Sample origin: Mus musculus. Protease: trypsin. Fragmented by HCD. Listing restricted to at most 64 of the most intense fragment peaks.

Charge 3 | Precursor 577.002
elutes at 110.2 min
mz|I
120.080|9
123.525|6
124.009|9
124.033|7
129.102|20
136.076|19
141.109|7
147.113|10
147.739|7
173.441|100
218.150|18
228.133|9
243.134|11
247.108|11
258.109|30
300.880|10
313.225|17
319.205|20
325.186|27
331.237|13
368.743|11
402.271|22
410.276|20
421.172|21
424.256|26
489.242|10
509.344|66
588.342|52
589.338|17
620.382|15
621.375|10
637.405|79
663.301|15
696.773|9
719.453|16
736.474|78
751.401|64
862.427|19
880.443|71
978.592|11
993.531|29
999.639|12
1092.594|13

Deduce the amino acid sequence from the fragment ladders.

For precursor m/z 577.002 and charge 3+: neutral mass 1727.984 Da.

y ladder, starting at 19.018 for water plus a proton, read from the C-terminus:
y1 147.113: +128.095 = K
y2 218.150: +71.037 = A
y3 331.237: +113.087 = L/I
y4 402.271: +71.034 = A
y? 588.342: +186.071 = possibly W, or A + D, or E + G
y? 751.401: +163.059 = Y
y? 880.443: +129.042 = E
y? 993.531: +113.088 = L/I
y? 1092.594: +99.063 = V
Mass difference, last y ion to MH+: 636.40 = an unread stretch

b ions read from the N-terminal end; the starting point is a proton (1.007):
b? 313.225: +312.218 = maybe R + R
b? 410.276: +97.051 = P
b? 509.344: +99.068 = V
b? 637.405: +128.061 = Q
b? 736.474: +99.069 = V
b? 978.592: +242.118 = possibly E + L/I, or K + N, or N + Q

From these steps alone: {312.218}PVQVLEY{186.071}ALAK. L stands for leucine or isoleucine, which have the same mass.

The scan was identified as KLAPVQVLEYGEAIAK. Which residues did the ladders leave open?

KLA weighs 312.216, for the gap of 312.218.
GE weighs 186.064, for the gap of 186.071.
The whole peptide comes to 1727.982 Da, against 1727.984 measured.

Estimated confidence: secure, 99%
Ions assigned: y1 (147.113), y2 (218.150), y3 (331.237), y4 (402.271), y6 (588.342), y7 (751.401), y8 (880.443), y9 (993.531), y10 (1092.594), b3 (313.225), b4 (410.276), b5 (509.344), b6 (637.405), b6^2 (319.205), b7 (736.474), b7^2 (368.743), b9 (978.592), y1-H2O (129.102), y8-H2O (862.427), b6-NH3 (620.382), b7-NH3 (719.453), internal-VQ (228.133), internal-LE (243.134), internal-GEA (258.109), internal-PVQ (325.186), internal-YGEA (421.172), internal-PVQV (424.256), imm. Y (136.076)